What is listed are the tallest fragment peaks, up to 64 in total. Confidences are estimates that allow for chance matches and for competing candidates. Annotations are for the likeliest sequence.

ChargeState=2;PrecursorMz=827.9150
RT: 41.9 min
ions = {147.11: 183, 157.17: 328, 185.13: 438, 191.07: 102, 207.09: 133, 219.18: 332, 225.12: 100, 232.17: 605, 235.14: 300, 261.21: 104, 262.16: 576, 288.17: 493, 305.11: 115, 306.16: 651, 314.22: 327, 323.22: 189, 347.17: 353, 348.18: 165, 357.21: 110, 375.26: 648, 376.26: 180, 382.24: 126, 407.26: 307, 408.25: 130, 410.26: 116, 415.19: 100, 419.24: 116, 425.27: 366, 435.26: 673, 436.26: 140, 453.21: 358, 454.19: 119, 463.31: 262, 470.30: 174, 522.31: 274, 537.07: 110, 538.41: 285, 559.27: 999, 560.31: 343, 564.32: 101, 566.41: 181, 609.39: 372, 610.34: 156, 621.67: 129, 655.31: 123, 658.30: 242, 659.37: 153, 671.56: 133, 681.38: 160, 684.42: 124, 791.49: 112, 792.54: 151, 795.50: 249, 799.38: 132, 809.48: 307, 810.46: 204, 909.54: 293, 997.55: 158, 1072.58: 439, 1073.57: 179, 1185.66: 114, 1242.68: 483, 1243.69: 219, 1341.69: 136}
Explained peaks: a2 157.17 | b2 185.13 | y2 232.17 | b3 314.22 | y3 347.17 | b5 470.30 | y9^2+ 537.07 | y5 559.27 | y5 13C 560.31 | y6 658.30 | y12^2+ 671.56 | y14^2+ 792.54 | y7 795.50 | y8 909.54 | b9 997.55 | y9 1072.58 | y9 13C 1073.57 | y10 1185.66 | y11 1242.68 | y11 13C 1243.69 | y12 1341.69
Top candidate: ALEVGIYNHVPDDGR
Assignment confidence: confident, 99%
Close rivals: none found
Modifications: none
Molecular formula: C72H111N21O24
Precursor mass error: +2.6 ppm
Source protein: Mitochondrial RNA binding complex 1 subunit (Tb03.30P12.70, Q57ZF2)
Protein positions: 325-339
Organism: Trypanosoma brucei
Neutral mass: 1653.815 Da

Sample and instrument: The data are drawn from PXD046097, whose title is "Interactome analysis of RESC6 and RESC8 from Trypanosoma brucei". Organism: Trypanosoma brucei. The study asks how the organizer protein RESC14 shapes protein interactions within the RNA editing substrate binding complex in Trypanosoma brucei mitochondria. RESC6 and RESC8 were TurboID-tagged in a RESC14 RNAi background, biotinylated mitochondrial proteins were pulled down with streptavidin, and the parental 29-13 cells served as the negative control. Recorded for this sample: strain: procyclic form 29-13; material: mitochondrial extract; extract: streptavidin pulldown of biotinylated proteins; genotype: RESC6-TurboID, RESC14 RNAi. Enzymatic digestion was performed using trypsin. Note that the data were acquired on Orbitrap Fusion Lumos with HCD fragmentation. Fragment tolerance: 0.5 m/z.